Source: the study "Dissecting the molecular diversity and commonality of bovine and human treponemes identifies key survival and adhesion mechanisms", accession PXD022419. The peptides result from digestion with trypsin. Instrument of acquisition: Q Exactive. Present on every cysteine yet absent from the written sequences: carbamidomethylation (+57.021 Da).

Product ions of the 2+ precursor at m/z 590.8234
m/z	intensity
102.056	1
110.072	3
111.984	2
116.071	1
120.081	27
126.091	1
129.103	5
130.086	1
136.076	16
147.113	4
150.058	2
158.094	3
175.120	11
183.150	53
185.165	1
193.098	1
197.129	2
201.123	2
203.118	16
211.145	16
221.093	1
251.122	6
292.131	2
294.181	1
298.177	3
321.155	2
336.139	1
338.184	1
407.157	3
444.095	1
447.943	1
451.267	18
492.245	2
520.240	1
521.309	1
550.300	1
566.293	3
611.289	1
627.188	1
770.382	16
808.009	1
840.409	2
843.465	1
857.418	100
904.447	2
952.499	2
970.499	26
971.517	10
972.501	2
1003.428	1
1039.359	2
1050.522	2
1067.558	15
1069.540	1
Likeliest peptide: IPISGFDLYR
P(correct): 0.99
PTMs: none
Formula: C56H85N13O15
Cleavages seen: 8 of 9
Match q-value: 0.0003
Protein: Dentilisin component prcA like protein (prcA, S5ZVT0)
Position in protein: 321-330
Order not shown by the fragments: G5-F6
Fragment ions:
102.056	1	?
110.072	3	?
111.984	2	?
116.071	1	?
120.081	27	Imm-F
126.091	1	?
129.103	5	?
130.086	1	?
136.076	16	Imm-Y
147.113	4	?
150.058	2	?
158.094	3	y1-NH3
175.120	11	y1
183.150	53	a2
185.165	1	?
193.098	1	?
197.129	2	?
201.123	2	int(IS)
203.118	16	?
211.145	16	b2
221.093	1	?
251.122	6	?
292.131	2	int(SGF)
294.181	1	?
298.177	3	int(PIS)
321.155	2	y2-NH3
336.139	1	?
338.184	1	y2
407.157	3	int(SGFD)
444.095	1	?
447.943	1	?
451.267	18	y3
492.245	2	?
520.240	1	?
521.309	1	?
550.300	1	?
566.293	3	y4
611.289	1	?
627.188	1	?
770.382	16	y6
808.009	1	?
840.409	2	?
843.465	1	b8
857.418	100	y7
904.447	2	?
952.499	2	y8-H2O
970.499	26	y8
971.517	10	?
972.501	2	?
1003.428	1	?
1039.359	2	?
1050.522	2	y9-NH3
1067.558	15	y9
1069.540	1	?